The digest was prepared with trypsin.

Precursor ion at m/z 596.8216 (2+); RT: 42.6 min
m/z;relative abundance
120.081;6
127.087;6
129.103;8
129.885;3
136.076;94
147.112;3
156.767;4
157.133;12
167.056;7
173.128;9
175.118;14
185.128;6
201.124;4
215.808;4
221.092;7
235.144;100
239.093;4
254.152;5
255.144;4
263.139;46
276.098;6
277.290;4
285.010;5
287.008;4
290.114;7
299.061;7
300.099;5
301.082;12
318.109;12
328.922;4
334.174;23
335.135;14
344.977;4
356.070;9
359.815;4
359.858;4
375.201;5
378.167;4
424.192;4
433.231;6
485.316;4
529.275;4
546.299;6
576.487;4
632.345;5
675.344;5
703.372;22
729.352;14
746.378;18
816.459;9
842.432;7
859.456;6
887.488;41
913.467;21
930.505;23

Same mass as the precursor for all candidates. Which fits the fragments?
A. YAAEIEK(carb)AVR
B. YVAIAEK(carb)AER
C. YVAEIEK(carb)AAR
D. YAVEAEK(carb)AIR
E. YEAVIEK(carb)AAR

Option B, YVAIAEK(carb)AER.

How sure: 0.90
Fragment matches: 175.118 is y1, 375.201 is y3, 546.299 is y4, 675.344 is y5, 746.378 is y6, 859.456 is y7, 930.505 is y8, 263.139 is b2, 334.174 is b3, 529.275 is y4-NH3, 729.352 is y6-NH3, 842.432 is y7-NH3, 913.467 is y8-NH3, 235.144 is a2, 157.133 is internal-AI-CO, 185.128 is internal-AI, 136.076 is Imm-Y